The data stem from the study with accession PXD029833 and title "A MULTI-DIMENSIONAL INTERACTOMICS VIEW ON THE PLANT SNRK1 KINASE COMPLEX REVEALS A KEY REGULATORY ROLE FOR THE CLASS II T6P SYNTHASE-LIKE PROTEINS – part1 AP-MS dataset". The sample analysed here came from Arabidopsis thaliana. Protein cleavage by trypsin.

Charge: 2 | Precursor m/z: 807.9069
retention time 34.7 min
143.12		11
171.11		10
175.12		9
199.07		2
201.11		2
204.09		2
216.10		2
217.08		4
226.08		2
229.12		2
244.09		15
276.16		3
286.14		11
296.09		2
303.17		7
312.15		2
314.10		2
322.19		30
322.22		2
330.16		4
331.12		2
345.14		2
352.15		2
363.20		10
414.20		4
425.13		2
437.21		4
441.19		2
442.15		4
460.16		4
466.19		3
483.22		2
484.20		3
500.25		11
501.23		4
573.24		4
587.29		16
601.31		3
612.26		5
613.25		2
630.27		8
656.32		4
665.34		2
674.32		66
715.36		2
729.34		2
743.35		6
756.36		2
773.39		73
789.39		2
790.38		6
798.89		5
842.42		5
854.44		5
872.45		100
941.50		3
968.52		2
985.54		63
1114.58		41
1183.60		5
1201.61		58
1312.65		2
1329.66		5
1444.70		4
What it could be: {"GLDQSEIVVSSHSTR": 0.99}
Modifications: none | Elemental formula: C66H111N21O26 | Calculated mass: 1613.8009 Da | Observed mass: 1613.799 Da | Order not fixed by the main ion series: G1-L2
Peak labels: {"a2+": 143.12, "b2+": 171.11, "y1+": 175.12, "internal-SE-H2O": 199.07, "internal-QS": 216.10, "internal-SE": 217.08, "internal-LD": 229.12, "internal-DQ": 244.09, "y2+": 276.16, "b3+": 286.14, "internal-SEI-H2O": 312.15, "internal-SEI": 330.16, "internal-DQS": 331.12, "internal-QSE": 345.14, "y3+": 363.20, "b4+": 414.20, "internal-DQSE": 460.16, "b5-H2O+": 483.22, "b5-NH3+": 484.20, "y4+": 500.25, "b5+": 501.23, "y5+": 587.29, "y11++": 601.31, "b6-H2O+": 612.26, "b6+": 630.27, "y12++": 665.34, "y6+": 674.32, "a7+": 715.36, "b7+": 743.35, "y7-NH3+": 756.36, "y7+": 773.39, "parent-H2O++": 798.89, "b8+": 842.42, "y8-H2O+": 854.44, "y8+": 872.45, "y9+": 985.54, "y10+": 1114.58, "y11-H2O+": 1183.60, "y11+": 1201.61, "y12-NH3+": 1312.65, "y12+": 1329.66, "y13+": 1444.70}